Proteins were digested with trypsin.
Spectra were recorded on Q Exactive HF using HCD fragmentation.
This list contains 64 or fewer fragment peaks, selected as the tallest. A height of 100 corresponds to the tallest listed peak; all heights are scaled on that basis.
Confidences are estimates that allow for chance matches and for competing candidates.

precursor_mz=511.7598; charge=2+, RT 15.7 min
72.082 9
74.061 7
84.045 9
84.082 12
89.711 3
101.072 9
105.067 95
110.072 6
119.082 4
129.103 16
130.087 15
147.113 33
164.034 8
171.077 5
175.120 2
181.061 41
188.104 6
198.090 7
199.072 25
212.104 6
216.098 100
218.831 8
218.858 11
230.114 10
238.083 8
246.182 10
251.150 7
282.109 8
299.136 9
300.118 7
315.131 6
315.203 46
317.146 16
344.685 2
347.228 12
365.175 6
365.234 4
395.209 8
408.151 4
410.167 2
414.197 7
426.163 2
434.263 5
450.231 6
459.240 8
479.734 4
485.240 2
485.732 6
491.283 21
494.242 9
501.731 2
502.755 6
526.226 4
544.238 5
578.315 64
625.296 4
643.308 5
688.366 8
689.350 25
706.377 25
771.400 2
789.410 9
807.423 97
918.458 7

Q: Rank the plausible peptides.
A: SQTQSGSTVK
P(correct): 0.99

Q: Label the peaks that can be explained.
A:
147.113: y_1+
246.182: y_2+
347.228: y_3+
434.263: y_4+
491.283: y_5+
578.315: y_6+
706.377: y_7+
807.423: y_8+
216.098: b_2+
317.146: b_3+
129.103: y_1-H2O+
130.087: y_1-NH3+
688.366: y_7-H2O+
689.350: y_7-NH3+
344.685: y_7-H2O++
789.410: y_8-H2O+
395.209: y_8-H2O++
918.458: y_9-NH3+
459.240: y_9-H2O++
198.090: b_2-H2O+
199.072: b_2-NH3+
299.136: b_3-H2O+
300.118: b_3-NH3+
188.104: a_2+
502.755: precursor-H2O++
212.104: int QT-H2O
230.114: int QT
72.082: Imm-V
74.061: Imm-T
84.045: Imm-Q-NH3
84.082: Imm-K-NH3
101.072: Imm-Q